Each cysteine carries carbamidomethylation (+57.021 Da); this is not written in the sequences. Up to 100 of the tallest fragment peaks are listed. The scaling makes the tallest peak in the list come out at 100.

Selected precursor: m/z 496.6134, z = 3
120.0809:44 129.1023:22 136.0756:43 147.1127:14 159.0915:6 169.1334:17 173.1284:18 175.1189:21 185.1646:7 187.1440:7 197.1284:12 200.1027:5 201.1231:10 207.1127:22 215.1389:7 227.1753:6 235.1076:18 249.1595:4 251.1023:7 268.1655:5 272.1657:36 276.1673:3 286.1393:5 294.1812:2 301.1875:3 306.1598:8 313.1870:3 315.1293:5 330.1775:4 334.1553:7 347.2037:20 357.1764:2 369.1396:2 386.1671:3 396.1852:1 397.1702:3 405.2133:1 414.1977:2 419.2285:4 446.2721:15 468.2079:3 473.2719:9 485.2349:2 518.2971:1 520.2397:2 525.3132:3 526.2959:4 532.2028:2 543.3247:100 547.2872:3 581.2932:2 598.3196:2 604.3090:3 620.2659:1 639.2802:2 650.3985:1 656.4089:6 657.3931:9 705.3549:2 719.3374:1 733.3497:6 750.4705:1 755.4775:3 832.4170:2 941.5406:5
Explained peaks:
Imm-Y	136.0756
int. PV-28	169.1334
y1	175.1189
int. PV	197.1284
int. AQ	200.1027
a2	207.1127
b2	235.1076
int. PVA	268.1655
y5(2+)	272.1657
y2	276.1673
int. GEV	286.1393
int. IAQ	313.1870
int. QGE	315.1293
b3-18	330.1775
y3	347.2037
int. AQGE	386.1671
int. QGEV	414.1977
b4	419.2285
y4	446.2721
y5-18	525.3132
y5-17	526.2959
y5	543.3247
b5	547.2872
b6	604.3090
y6	656.4089
a7	705.3549
b7	733.3497
y7	755.4775
b8	832.4170
y9	941.5406
Assignment: AYIAQGEVIPVATR (secure)
Chemical formula: C67H110N18O20; Calculated mass: 1486.8144 Da; Error: +2.7 ppm; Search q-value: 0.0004; Precursor neutral mass: 1486.818 Da; Order not shown by the fragments: A1-Y2, I3-A4

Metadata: Enzyme: trypsin. Acquisition was done on Q Exactive HF.